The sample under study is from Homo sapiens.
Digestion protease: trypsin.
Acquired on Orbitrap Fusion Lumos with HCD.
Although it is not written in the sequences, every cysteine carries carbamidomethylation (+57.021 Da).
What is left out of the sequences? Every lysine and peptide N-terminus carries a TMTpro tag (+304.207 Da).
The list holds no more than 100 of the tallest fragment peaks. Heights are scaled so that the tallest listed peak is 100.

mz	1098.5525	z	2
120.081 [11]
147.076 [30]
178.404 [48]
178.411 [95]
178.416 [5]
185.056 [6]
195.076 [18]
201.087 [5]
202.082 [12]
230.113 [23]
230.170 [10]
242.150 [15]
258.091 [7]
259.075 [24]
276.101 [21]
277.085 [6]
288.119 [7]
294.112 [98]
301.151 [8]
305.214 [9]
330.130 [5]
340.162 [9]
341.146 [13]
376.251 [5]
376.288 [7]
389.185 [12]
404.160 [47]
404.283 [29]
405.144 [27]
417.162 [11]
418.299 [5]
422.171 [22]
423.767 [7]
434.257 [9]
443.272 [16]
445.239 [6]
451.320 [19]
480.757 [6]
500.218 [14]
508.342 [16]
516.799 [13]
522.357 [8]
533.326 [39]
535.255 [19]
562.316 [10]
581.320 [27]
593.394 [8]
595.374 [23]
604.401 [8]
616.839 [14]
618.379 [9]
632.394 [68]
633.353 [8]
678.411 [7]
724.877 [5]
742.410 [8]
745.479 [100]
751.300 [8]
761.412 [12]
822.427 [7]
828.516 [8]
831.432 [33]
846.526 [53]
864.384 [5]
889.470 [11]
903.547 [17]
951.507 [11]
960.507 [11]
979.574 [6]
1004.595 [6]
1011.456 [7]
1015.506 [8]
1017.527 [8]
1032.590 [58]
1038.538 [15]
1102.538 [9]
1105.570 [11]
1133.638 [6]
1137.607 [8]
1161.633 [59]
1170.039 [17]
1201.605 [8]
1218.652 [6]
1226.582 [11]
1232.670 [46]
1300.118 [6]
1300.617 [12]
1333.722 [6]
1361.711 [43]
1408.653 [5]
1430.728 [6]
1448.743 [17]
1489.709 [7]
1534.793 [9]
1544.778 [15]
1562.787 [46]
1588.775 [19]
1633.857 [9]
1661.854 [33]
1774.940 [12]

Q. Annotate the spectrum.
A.
| m/z | ion |
|---|---|
| 147.076 | y(1) |
| 294.112 | y(2) |
| 422.171 | y(3) |
| 535.255 | y(4) |
| 404.283 | b(1) |
| 533.326 | b(2) |
| 632.394 | b(3) |
| 745.479 | b(4) |
| 846.526 | b(5) |
| 903.547 | b(6) |
| 1032.590 | b(7) |
| 1161.633 | b(8) |
| 1232.670 | b(9) |
| 1361.711 | b(10) |
| 1448.743 | b(11) |
| 1562.787 | b(12) |
| 1661.854 | b(13) |
| 1774.940 | b(14) |
| 230.113 | y(2)-CH4SO |
| 276.101 | y(2)-H2O |
| 277.085 | y(2)-NH3 |
| 404.160 | y(3)-H2O |
| 405.144 | y(3)-NH3 |
| 828.516 | b(5)-H2O |
| 1430.728 | b(11)-H2O |
| 1544.778 | b(12)-H2O |
| 376.288 | a(1) |
| 604.401 | a(3) |
| 1004.595 | a(7) |
| 1133.638 | a(8) |
| 1333.722 | a(10) |
| 1534.793 | a(12) |
| 1633.857 | a(13) |
| 201.087 | EA internal |
| 202.082 | SN internal |
| 242.150 | LQ internal |
| 288.119 | TGE internal |
| 301.151 | SNV internal |
| 330.130 | EEA internal |
| 389.185 | LQM[+15.9949] internal |
| 417.162 | TGEE internal |
| 305.214 | cleaved tag |

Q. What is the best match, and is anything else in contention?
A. VEVITGEEAESNVLQM[+15.9949]Q
Chance of being right: 99%

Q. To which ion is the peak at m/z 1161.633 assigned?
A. The ion b(8) accounts for m/z 1161.633: the first 8 residues (VEVITGEE), charge 1+.